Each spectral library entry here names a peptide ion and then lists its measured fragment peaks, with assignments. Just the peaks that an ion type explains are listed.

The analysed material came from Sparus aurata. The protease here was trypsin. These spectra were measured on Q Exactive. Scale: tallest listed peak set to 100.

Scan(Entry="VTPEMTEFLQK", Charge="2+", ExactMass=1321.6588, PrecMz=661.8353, data={101.071: (28, "imm. Q"), 102.055: (30, "imm. E"), 104.053: (31, "imm. M"), 120.080: (80, "imm. F"), 129.102: (50, "y1-H2O"), 130.086: (26, "y1-NH3"), 147.112: (48, "y1"), 173.128: (100, "a2"), 183.112: (12, "b2-H2O"), 201.122: (84, "b2"), 257.159: (12, "y2-H2O"), 258.143: (18, "y2-NH3"), 275.170: (17, "y2"), 358.140: (13, "internal PEM"), 388.253: (12, "y3"), 535.321: (18, "y4"), 552.770: (10, "y9-H2O^2"), 553.266: (11, "y9-NH3^2"), 561.775: (74, "y9^2"), 664.362: (8, "y5"), 735.295: (11, "internal PEMTEF"), 765.409: (30, "y6"), 896.449: (54, "y7"), 1025.489: (33, "y8"), 1122.542: (36, "y9")})
Estimated confidence: 99%

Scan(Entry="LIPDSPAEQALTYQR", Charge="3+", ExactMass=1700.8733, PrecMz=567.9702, data={136.075: (53, "imm. Y"), 158.092: (7, "y1-NH3"), 175.118: (52, "y1"), 199.180: (100, "a2"), 227.174: (21, "b2"), 282.107: (6, "internal PDS-H2O"), 286.150: (8, "y2-NH3"), 298.139: (11, "internal PAE"), 300.118: (21, "internal PDS"), 303.177: (7, "y2"), 426.196: (8, "internal PAEQ"), 466.239: (25, "y3"), 468.207: (19, "internal PDSPA"), 588.802: (6, "y10^2"), 597.248: (18, "internal PDSPAE"), 680.370: (43, "y5"), 729.358: (7, "y13-H2O^2"), 729.854: (8, "y13-H2O^2 13C"), 751.406: (32, "y6"), 879.464: (15, "y7"), 1008.506: (8, "y8"), 1079.542: (7, "y9"), 1176.599: (14, "y10")})
Estimated confidence: 90%

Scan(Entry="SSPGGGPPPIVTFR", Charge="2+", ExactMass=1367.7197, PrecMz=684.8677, data={120.080: (37, "imm. F"), 158.091: (10, "y1-NH3"), 175.118: (53, "y1"), 212.102: (27, "internal PGG"), 269.123: (45, "internal PGGG"), 366.175: (20, "internal PGGGP"), 415.248: (26, "y7^2"), 423.233: (14, "y3"), 463.774: (55, "y8^2"), 522.301: (8, "y4"), 588.826: (8, "y12-H2O^2"), 597.832: (100, "y12^2"), 732.435: (30, "y6"), 829.488: (61, "y7"), 926.539: (63, "y8"), 983.561: (19, "y9"), 1040.583: (26, "y10"), 1097.605: (47, "y11")})
Estimated confidence: 99%